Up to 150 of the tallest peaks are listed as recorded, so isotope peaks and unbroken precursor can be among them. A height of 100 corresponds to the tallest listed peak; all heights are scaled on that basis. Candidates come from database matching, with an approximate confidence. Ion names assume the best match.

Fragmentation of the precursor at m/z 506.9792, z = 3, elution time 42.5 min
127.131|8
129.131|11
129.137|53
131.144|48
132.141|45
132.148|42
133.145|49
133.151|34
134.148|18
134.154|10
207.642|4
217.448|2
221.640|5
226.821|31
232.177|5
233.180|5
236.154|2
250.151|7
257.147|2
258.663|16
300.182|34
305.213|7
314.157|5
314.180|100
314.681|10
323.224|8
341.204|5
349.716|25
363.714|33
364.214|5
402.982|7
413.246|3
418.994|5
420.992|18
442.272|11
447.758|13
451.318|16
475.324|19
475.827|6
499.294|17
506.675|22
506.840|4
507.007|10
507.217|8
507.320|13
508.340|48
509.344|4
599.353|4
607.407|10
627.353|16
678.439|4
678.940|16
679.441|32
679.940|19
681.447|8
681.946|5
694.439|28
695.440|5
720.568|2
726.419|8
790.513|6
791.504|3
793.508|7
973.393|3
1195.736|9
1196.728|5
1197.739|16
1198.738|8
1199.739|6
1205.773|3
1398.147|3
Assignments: y1 (451.318), y3 (607.407), y4 (694.439), y5 (793.508), b1 (442.272), b1++ (221.640), b2 (499.294), b2++ (250.151), b3 (627.353), b3++ (314.180), b4 (726.419), b4++ (363.714), b5++ (413.246), b6-H2O++ (447.758), a3 (599.353), tag ion (305.213), reporter (127.131), reporter (129.131), reporter (129.137), reporter (131.144), reporter (132.141), reporter (132.148), reporter (133.145), reporter (133.151), reporter (134.148), reporter (134.154), b3++ M+1 (314.681), b4++ M+1 (364.214), y4 M+1 (695.440)
Suggested sequence: (tmtpro)-HGQVVSVGK(tmtpro) (near certain, 99%)
Molecular formula: C55[13C]14H117N15[15N]4O18
Cleavages seen: 7 of 8
Neutral mass: 1517.916 Da

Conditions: Proteins were proteolysed with trypsin. The spectra were recorded on Orbitrap Fusion Lumos.